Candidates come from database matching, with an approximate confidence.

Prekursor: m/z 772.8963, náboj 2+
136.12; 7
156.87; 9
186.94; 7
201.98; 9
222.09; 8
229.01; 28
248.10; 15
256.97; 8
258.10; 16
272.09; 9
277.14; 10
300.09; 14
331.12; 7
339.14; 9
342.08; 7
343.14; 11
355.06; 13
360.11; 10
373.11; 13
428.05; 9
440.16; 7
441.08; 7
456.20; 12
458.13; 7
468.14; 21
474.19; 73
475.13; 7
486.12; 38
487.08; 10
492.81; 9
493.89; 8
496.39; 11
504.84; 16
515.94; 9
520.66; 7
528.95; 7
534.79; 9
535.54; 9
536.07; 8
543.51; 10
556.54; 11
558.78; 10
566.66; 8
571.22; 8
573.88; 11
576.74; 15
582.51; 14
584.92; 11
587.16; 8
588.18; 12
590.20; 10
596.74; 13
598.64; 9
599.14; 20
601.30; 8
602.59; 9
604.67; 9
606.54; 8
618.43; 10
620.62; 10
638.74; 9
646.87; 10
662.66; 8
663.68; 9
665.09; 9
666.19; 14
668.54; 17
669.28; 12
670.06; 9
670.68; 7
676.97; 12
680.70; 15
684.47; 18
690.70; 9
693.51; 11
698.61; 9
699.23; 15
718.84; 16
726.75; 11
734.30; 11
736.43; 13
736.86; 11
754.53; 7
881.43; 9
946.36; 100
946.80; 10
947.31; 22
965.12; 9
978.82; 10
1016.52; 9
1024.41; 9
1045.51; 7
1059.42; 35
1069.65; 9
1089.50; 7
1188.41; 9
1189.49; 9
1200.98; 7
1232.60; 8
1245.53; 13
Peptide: LDAGEIPDFLPETK
Confidence: 50%
Runners-up: LDAGELPDFLPETK (confidence 50%)
I/L variants: identical fragment masses.
Peak labels (first sequence):
mz,ion
946.36,y8
474.19,y4
486.12,b5
1059.42,y9
229.01,b2
468.14,b5-H2O
599.14,b6
248.10,y2
300.09,b3
1245.53,y11
456.20,y4-H2O
734.30,y6
360.11,y3-NH3
487.08,b5 isotope
1188.41,y10
272.09,a3
339.14,b4-H2O
1189.49,y10 isotope
587.16,y5
571.22,a6
475.13,y4 isotope
458.13,a5

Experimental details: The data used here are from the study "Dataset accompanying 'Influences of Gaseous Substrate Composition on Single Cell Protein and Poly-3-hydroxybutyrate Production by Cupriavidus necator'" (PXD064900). The sample under study is from Cupriavidus necator H16. Sample details: strain: H16 (ATCC 17699); material: cell pellet; medium: defined minimal medium DSM 55 modified. The proteins underwent trypsin digestion. Recorded on Orbitrap Fusion Lumos. Low-resolution MS/MS; allow 0.5 m/z on fragment masses.